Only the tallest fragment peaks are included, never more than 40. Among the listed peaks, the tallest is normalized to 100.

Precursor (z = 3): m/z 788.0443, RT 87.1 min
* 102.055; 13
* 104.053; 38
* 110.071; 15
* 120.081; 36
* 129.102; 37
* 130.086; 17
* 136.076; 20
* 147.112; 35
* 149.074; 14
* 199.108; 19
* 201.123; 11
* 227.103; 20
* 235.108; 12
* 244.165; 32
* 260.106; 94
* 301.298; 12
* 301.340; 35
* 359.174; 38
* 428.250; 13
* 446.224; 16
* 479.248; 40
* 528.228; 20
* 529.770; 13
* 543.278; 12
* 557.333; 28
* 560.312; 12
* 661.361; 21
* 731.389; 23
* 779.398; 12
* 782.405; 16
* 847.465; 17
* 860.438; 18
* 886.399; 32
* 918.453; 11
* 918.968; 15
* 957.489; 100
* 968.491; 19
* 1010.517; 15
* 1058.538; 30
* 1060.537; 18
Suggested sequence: MQVPTAEEMSSLTPESSPELAK
Confidence: 90%
Calculated monoisotopic mass: 2361.1080 Da; Error: +1.3 ppm; Bonds covered: 9 of 21; Source protein: Serine/threonine-protein kinase BRSK1 (Brsk1, Q5RJI5); Taxon: Mus musculus
Fragment annotation: 102.055 imm E; 104.053 imm M; 129.102 y1-H2O; 130.086 y1-NH3; 147.112 y1; 199.108 internal-PT; 201.123 y2-NH3; 227.103 internal-PE; 260.106 b2; 359.174 b3; 479.248 y9²⁺; 528.228 internal-PTAEE; 529.770 y10²⁺; 557.333 y5; 731.389 y7; 860.438 y8; 886.399 b8; 957.489 y9; 1058.538 y10

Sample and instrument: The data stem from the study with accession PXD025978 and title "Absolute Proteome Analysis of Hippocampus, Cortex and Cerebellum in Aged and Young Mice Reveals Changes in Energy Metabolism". Origin (species): Mus musculus. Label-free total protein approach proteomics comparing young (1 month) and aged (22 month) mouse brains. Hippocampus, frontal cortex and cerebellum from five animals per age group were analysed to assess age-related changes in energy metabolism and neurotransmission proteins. Recorded for this sample: strain: C57BL/10J; extract: SDS lysate, MED FASP LysC and trypsin digest. The digestion used trypsin. Fragment spectra were generated by HCD and measured on Q Exactive HF.